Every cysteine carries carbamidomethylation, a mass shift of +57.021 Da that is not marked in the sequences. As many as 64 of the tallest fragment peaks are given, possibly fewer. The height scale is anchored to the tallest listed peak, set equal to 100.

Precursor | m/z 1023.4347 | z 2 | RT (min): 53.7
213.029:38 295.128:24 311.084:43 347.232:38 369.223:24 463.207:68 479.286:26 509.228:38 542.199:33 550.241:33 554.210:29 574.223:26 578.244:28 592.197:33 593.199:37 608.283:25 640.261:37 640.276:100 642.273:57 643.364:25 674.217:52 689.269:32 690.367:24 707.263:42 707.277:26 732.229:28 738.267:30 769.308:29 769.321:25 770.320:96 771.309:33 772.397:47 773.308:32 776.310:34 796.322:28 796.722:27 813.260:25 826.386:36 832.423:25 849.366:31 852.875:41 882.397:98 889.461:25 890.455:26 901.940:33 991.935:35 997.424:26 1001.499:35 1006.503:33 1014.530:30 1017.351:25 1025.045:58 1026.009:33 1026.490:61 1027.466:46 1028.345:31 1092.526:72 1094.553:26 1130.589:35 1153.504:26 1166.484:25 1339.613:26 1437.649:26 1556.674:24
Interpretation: IDDFSESCPLLEMM[+15.9949]TNK
Certainty: moderate
Alternatives: IDDFSESCPLLEM[+15.9949]MTNK [very low]
Positional isomers that this scan does not fully resolve.
Measured neutral mass: 2044.855 Da
Annotation under the best match: 640.28 y5; 882.40 y7; 1092.53 y9; 509.23 y4; 776.31 b7-H2O; 689.27 b6-H2O; 578.24 b5; 707.28 b6; 1339.61 y11; 769.32 y6

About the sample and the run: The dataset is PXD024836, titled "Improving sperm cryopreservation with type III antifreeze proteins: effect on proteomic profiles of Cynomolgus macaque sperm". Conditions of this sample: organism: Macaca fascicularis; material: sperm. Cleavage enzyme: trypsin. The instrument was timsTOF Pro.